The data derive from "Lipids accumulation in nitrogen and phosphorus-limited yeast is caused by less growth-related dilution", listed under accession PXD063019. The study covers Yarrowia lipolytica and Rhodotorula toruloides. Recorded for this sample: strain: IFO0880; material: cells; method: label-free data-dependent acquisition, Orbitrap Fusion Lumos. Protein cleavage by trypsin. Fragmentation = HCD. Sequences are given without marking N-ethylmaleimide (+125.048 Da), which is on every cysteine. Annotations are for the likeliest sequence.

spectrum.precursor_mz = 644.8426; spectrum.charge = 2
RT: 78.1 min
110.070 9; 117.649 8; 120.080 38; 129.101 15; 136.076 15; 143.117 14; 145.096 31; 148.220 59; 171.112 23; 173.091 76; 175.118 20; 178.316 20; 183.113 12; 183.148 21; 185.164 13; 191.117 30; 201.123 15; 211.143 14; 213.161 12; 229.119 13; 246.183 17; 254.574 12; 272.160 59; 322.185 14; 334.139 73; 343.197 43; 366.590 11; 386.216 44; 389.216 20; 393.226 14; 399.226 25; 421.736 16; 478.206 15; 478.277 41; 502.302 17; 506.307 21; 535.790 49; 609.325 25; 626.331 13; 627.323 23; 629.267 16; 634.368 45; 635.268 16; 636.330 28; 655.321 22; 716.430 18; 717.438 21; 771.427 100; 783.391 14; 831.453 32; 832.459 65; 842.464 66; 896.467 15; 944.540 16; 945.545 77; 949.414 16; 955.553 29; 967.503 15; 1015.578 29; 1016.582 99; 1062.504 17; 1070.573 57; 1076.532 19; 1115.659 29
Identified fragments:
175.12  y1
322.19  y2
393.23  y3
506.31  y4
634.37  y5
771.43  y6
386.22  y6++
842.46  y7
421.74  y7++
955.55  y8
478.28  y8++
1070.57  y9
535.79  y9++
609.33  y10++
334.14  b3
655.32  b6
896.47  b8
967.50  b9
191.12  a2
627.32  a6
636.33  p-NH3++
201.12  int. DL-CO
229.12  int. DL
110.07  immonium H
120.08  immonium F
Sequences that fit: {"AFDLAHQLAFR": "99%"}
Elemental formula: C60H89N17O15; Theoretical neutral mass: 1287.6724 Da; Error: -1.4 ppm; Share of listed intensity explained: 44%; Cleavages seen: 10 of 10; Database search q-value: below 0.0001; Cleavage: one end was not made by the enzyme; Residues whose order the peaks leave open: none